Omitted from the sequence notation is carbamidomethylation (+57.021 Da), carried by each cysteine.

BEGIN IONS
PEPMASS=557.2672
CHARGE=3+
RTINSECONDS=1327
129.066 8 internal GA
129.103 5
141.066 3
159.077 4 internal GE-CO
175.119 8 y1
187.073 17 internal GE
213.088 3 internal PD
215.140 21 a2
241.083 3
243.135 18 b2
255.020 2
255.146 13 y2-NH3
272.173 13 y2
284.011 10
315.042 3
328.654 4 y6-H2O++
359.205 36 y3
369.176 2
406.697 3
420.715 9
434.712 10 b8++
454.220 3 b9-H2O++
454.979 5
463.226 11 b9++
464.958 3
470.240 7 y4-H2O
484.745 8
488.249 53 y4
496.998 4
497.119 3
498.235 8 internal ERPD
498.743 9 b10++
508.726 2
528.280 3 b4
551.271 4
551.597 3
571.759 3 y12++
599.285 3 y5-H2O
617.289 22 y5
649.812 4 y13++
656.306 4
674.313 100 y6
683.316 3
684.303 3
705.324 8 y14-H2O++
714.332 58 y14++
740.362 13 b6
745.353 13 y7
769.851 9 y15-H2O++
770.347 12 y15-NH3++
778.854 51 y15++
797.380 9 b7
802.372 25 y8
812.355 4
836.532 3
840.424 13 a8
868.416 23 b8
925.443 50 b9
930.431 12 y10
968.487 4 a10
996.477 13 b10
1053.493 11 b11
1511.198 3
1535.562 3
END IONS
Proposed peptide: LEERPDGAGAGEESPR
Certainty: 99%
Mods: none
Formula: C67H108N22O28
Precursor error: +5.6 ppm
Protein's organism: Homo sapiens
Measured neutral mass: 1668.780 Da
Order taken from the database: P5-D6

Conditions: The sample was prepared from Homo sapiens. Dissociation method: HCD.